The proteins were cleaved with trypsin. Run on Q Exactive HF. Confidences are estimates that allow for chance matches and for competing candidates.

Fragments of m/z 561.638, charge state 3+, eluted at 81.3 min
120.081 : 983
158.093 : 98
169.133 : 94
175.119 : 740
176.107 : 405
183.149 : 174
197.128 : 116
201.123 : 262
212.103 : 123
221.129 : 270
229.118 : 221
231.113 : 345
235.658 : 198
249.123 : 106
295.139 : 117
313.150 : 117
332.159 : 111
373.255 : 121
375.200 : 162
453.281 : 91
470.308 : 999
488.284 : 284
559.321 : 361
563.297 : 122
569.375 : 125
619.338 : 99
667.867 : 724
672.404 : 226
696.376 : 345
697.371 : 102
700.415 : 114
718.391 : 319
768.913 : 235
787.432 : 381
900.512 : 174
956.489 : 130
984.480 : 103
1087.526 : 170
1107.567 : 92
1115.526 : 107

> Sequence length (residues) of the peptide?
15 residues in total.

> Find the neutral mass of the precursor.
Take the m/z, subtract 1.00728, multiply what remains by 3, and you get 1681.892 Da.

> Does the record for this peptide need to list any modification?
None.

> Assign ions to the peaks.
175.119 is y1, 375.200 is y3, 488.284 is y4, 559.321 is y5, 672.404 is y6, 787.432 is y7, 900.512 is y8, 229.118 is b2, 158.093 is y1-NH3, 1107.567 is b10-NH3, 201.123 is a2, 295.139 is internal PNT-H2O, 313.150 is internal PNT

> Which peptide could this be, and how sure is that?
VEEPNTLIDLALAER
ID confidence: very strong

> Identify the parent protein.
beta-N-acetylhexosaminidase (DPMN_001001, A0A9D4MGY9), residues 819 to 833.

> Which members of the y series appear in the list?
y1, y3, y4, y5, y6, y7 and y8.

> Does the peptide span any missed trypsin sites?
No, none.

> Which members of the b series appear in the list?
b2.